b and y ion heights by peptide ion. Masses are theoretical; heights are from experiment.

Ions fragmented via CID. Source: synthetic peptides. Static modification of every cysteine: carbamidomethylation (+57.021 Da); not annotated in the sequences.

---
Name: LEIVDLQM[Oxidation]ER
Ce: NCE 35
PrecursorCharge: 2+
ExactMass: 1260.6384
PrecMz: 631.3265
mz_values: [243.134,304.162,346.673,356.218,404.187,451.197,453.721,455.286,510.263,570.313,574.784,579.255,683.397,692.340,807.367,811.456,906.435,958.491,1019.519,1087.534,1148.562]
intensity_values: [0.47,0.09,0.19,0.35,0.07,0.28,0.14,0.26,0.49,0.30,0.72,0.56,0.21,0.37,1.00,0.21,0.65,0.09,0.53,0.16,0.02]
annotation: ["b2","y2","y5++","b3","y6++","y3","y7++","b4","y8++","b5","y9++","y4","b6","y5","y6","b7","y7","b8","y8","b9","y9"]

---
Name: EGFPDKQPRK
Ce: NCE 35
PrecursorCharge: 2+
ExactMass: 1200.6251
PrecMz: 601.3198
mz_values: [187.071,328.714,334.140,386.227,400.267,434.754,508.288,528.325,536.799,546.219,656.420,674.314,771.447,802.373,868.500,1055.527]
intensity_values: [0.03,0.07,0.04,0.02,0.21,0.52,0.11,0.73,1.00,0.08,0.26,0.02,0.04,0.02,0.23,0.02]
annotation: ["b2","y5++","b3","y6++","y3","y7++","y8++","y4","y9++","b5","y5","b6","y6","b7","y7","b9"]

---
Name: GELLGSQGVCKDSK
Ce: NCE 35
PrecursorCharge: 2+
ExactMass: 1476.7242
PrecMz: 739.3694
mz_values: [234.145,300.155,349.172,413.239,470.261,477.267,504.743,533.253,557.293,589.795,637.297,646.337,666.317,685.352,710.859,793.387,841.441,921.446,1001.472,1008.478,1065.499,1129.567,1178.583,1244.594,1291.667,1331.626]
intensity_values: [0.25,0.24,0.11,0.05,0.03,0.08,0.04,0.23,0.03,0.45,0.43,0.78,0.03,0.05,0.03,0.47,0.06,0.09,0.03,0.28,1.00,0.05,0.17,0.80,0.02,0.11]
annotation: ["y2","b3","y3","b4","b5","y4","y9++","y10++","b6","y11++","y5","y12++","b13++","b7","y13++","y7","b9","y8","b10","y9","y10","b11","y11","b12","y12","b13"]

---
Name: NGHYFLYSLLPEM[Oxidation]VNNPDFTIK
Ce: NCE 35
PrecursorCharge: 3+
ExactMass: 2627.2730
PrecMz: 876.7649
mz_values: [310.135,361.245,508.313,548.267,604.809,619.262,653.335,710.842,717.856,720.393,732.346,767.385,791.374,823.927,834.436,840.908,867.443,895.410,897.930,948.479,954.951,982.442,1047.547,1060.991,1079.050,1095.526,1134.525,1185.049,1194.582,1208.610,1241.591,1420.678]
intensity_values: [0.01,0.04,0.02,0.06,0.08,0.01,0.02,1.00,0.02,0.22,0.02,0.13,0.09,0.03,0.13,0.16,0.09,0.03,0.06,0.15,0.19,0.05,0.06,0.01,0.05,0.11,0.14,0.04,0.04,0.47,0.10,0.30]
annotation: ["b5++","y3","y4","b9++","b10++","b5","b11++","y12++","b12++","y6","b6","y13++","b13++","y14++","y7","b14++","y15++","b7","b15++","y8","b16++","b8","y9","b18++","y18++","b9","b19++","b20++","y10","b10","b21++","y12"]

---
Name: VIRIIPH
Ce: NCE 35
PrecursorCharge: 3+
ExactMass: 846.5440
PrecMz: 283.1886
mz_values: [156.077,185.134,213.160,253.130,318.203,366.214,374.745]
intensity_values: [0.01,0.07,0.02,0.07,0.24,0.01,1.00]
annotation: ["y1","b3++","b2","y2","y5++","y3","y6++"]

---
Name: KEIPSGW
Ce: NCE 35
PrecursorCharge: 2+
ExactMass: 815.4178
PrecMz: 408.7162
mz_values: [205.097,258.145,262.119,306.671,349.151,371.229,446.203,468.282,555.314,559.287,612.335]
intensity_values: [0.10,0.02,0.06,0.04,0.04,1.00,0.99,0.05,0.07,0.08,0.15]
annotation: ["y1","b2","y2","b6++","y3","b3","y4","b4","b5","y5","b6"]

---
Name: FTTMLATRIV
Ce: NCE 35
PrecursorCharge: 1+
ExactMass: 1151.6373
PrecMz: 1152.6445
mz_values: [387.271,481.212,488.319,559.356,594.296,665.333,672.440,766.380,803.481,904.528,922.482,1035.566]
intensity_values: [0.03,0.02,0.02,0.03,0.04,0.04,0.03,0.03,0.07,0.12,1.00,0.46]
annotation: ["y3","b4","y4","y5","b5","b6","y6","b7","y7","y8","b8","b9"]

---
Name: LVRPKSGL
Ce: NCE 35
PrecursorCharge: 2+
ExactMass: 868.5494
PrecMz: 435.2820
mz_values: [132.102,189.123,213.160,276.155,297.708,341.224,369.261,378.740,404.250,466.314,501.303,594.409,681.441,738.462,756.473]
intensity_values: [0.06,0.07,0.02,0.14,0.03,0.38,1.00,0.72,0.14,0.06,0.44,0.84,0.07,0.09,0.02]
annotation: ["y1","y2","b2","y3","b5++","b6++","b3","y7++","y4","b4","y5","b5","b6","b7","y7"]

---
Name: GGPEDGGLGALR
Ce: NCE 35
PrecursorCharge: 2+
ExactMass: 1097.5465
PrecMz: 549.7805
mz_values: [175.119,288.203,341.146,359.240,416.262,456.173,492.759,513.194,521.270,529.346,570.215,586.367,643.389,683.299,740.321,758.416,811.358,887.458,924.442]
intensity_values: [0.03,0.07,0.06,0.06,0.29,0.15,1.00,0.03,0.02,0.06,0.02,0.12,0.39,0.09,0.04,0.27,0.03,0.04,0.04]
annotation: ["y1","y2","b4","y3","y4","b5","y10++","b6","y11++","y5","b7","y6","y7","b8","b9","y8","b10","y9","b11"]

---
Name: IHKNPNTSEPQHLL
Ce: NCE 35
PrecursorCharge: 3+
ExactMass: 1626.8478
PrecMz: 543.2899
mz_values: [245.186,251.150,304.182,352.696,382.245,403.219,412.219,446.735,511.257,559.783,568.291,590.341,607.356,623.812,625.312,689.360,692.342,704.384,736.399,748.884,757.889,823.431,924.479,1021.506]
intensity_values: [0.08,0.33,0.06,0.04,0.10,0.06,0.04,0.08,0.41,0.06,0.10,0.04,0.53,0.71,0.12,1.00,0.69,0.02,0.08,0.06,0.20,0.16,0.06,0.04]
annotation: ["y2","b2","y5++","b6++","y3","b7++","y7++","b8++","b9++","b10++","y10++","b5","y5","b11++","y11++","y12++","b12++","b6","y6","b13++","y13++","y7","y8","b9"]

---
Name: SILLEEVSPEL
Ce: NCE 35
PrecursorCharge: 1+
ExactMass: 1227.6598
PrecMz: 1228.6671
mz_values: [358.197,427.292,445.229,544.298,556.334,685.377,784.445,802.383,871.477,915.467,1028.551,1097.573,1141.635]
intensity_values: [0.03,0.03,0.05,0.01,0.03,0.09,0.36,0.01,1.00,0.04,0.11,0.26,0.04]
annotation: ["y3","b4","y4","y5","b5","b6","b7","y7","b8","y8","y9","b10","y10"]

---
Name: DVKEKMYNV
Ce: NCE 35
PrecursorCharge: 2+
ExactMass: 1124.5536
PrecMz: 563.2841
mz_values: [215.103,232.129,343.198,395.193,447.723,456.236,472.240,504.745,505.771,526.233,600.335,654.328,731.376,783.371,894.439,911.466]
intensity_values: [0.06,0.06,0.01,0.03,0.13,0.52,0.07,0.18,1.00,0.05,0.04,0.08,0.05,0.22,0.16,0.11]
annotation: ["b2","y2","b3","y3","b7++","y7++","b4","b8++","y8++","y4","b5","y5","b6","y6","b7","y7"]